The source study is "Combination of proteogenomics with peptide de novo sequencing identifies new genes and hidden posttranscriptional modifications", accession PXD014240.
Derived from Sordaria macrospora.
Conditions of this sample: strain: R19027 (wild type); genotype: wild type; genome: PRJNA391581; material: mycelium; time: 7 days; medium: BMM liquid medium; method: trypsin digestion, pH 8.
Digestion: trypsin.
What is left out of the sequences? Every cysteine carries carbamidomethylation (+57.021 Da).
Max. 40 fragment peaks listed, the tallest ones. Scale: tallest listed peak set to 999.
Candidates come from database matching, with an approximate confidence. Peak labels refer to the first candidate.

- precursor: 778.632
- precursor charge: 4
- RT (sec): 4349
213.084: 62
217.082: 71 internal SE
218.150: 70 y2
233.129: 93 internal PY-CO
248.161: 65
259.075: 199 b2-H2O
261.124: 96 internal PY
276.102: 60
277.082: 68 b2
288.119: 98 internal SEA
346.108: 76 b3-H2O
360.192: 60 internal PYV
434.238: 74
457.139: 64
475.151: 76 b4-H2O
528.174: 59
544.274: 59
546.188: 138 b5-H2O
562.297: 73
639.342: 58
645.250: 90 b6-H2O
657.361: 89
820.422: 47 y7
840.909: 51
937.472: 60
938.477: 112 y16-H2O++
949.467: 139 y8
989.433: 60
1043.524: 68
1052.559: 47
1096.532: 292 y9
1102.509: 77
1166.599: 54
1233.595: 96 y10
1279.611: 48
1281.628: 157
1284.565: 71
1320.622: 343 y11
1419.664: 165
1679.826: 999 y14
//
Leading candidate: EM(ox)SEAVLKAENTIPYVSHFEELCSLAK, probability 90%
PTMs: oxidation on M2
Formula: C136H215N33O46S2
Theoretical neutral mass: 3110.4940 Da
Backbone bonds with an ion: 8 of 26
From protein: Pyruvate kinase (SMACR_04927, A0A8S8ZME6)
Position in protein: 360-386
Taxon: Sordaria macrospora
Precursor neutral mass: 3110.499 Da